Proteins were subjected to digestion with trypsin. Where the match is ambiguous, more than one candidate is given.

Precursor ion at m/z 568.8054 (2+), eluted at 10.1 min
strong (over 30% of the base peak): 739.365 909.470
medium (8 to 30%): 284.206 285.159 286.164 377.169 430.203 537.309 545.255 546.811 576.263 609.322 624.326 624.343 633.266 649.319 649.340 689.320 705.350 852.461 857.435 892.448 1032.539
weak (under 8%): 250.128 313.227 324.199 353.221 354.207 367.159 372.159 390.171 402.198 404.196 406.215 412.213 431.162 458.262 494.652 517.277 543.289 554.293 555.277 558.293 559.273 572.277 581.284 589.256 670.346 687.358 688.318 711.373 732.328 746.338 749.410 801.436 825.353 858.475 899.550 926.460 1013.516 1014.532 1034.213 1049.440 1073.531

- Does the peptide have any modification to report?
  None to report.

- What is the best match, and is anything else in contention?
  NLGIDSLNYK (prob. 0.99)

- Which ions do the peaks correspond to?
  [(537.309, "y4"), (624.343, "y5"), (739.365, "y6"), (852.461, "y7"), (909.470, "y8"), (285.159, "b3"), (406.215, "y3-H2O"), (892.448, "y8-NH3")]

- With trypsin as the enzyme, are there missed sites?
  Missed cleavages: none.

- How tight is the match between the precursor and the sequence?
  The calculated m/z equals 568.8009; accordingly, the error equals +7.8 ppm.

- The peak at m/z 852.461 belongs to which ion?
  The peak at m/z 852.461 is the ion y7, which here means the last 7 residues (IDSLNYK), charge 1+.

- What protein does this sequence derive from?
  T-complex protein 1 subunit epsilon (CCT5, A0A0Y9YHI3), residues 483 to 492.